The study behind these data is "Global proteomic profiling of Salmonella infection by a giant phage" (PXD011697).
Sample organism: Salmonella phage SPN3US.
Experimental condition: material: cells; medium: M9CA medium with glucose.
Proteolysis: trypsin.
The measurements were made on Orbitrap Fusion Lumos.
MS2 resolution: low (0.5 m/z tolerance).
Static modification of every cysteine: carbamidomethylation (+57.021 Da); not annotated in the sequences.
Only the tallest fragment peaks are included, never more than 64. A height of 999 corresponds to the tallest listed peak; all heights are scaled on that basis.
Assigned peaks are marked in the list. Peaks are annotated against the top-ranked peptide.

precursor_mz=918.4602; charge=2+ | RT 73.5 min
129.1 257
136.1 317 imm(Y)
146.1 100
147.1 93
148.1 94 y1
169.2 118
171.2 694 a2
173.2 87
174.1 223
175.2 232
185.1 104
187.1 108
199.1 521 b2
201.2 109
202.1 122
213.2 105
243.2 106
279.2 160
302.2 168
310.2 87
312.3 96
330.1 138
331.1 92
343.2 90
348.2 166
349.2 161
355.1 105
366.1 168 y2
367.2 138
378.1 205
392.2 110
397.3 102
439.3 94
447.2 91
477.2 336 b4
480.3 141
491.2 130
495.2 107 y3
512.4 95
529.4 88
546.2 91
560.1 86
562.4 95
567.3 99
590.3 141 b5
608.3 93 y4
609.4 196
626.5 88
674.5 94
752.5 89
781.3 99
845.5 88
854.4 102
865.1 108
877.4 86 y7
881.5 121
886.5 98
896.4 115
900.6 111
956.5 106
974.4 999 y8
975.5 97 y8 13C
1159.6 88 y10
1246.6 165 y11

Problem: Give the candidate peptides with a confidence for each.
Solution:
* VVYDISGKPPATIEW[Dioxidation]E (prob. 90%)